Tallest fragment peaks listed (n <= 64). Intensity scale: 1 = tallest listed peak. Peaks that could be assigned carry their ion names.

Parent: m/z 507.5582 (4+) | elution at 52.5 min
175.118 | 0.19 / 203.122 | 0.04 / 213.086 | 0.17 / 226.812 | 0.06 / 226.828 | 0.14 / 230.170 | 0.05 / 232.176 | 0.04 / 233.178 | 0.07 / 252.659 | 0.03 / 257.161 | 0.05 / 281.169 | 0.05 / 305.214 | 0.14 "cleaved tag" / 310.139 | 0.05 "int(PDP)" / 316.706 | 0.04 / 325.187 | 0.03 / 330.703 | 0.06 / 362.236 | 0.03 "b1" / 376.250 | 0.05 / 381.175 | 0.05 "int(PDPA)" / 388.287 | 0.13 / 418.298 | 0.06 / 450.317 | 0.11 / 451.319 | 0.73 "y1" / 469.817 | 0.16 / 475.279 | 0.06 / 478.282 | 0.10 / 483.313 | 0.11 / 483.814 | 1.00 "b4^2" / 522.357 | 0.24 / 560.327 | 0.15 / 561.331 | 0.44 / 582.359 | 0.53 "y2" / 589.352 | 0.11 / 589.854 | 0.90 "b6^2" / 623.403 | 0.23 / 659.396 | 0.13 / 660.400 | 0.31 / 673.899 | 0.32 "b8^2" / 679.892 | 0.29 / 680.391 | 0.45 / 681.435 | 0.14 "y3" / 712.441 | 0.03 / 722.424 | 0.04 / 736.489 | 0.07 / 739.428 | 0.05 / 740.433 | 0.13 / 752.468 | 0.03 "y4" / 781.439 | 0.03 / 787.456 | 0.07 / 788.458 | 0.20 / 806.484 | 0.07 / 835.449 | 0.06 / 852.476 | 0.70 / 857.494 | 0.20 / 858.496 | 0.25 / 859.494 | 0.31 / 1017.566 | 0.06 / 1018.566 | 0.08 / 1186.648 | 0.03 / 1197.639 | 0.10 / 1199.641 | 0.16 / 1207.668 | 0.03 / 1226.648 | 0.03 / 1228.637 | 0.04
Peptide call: (tmtpro)-GTAK(tmtpro)PDPAVMK(tmtpro) - near certain
PTMs: a TMTpro tag on the N-terminus, a TMTpro tag on K4 and a TMTpro tag on K11 | Chemical formula: C72[13C]21H158N16[15N]6O24S | Mass error: -1.5 ppm | Explained intensity: 36% | Bond coverage: 7 of 10 | Observed mass: 2026.204 Da

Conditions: Digested with trypsin. Note that the instrument was Orbitrap Fusion Lumos.